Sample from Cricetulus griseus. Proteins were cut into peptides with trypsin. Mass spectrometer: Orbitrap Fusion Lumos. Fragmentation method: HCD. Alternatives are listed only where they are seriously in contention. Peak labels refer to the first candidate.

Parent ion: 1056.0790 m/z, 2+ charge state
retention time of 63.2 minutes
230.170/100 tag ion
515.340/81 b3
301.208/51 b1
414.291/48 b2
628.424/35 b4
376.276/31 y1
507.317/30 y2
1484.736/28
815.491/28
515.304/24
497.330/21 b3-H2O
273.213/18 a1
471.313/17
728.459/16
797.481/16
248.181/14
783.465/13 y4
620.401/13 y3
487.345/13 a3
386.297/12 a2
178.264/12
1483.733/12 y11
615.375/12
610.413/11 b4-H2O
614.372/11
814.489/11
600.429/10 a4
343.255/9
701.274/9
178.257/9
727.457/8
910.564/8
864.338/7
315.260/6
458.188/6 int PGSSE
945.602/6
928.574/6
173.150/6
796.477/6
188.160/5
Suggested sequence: (+229.16)-ALTLPGSSENEYIMK(+229.16) - 99%
PTMs: a TMT 6/10/11-plex tag on the N-terminus and a TMT 6/10/11-plex tag on K15 | Theoretical neutral mass: 2110.1386 Da | Mass error: +2.3 ppm | Protein: Exportin-2 (Cse1l, G3HES3)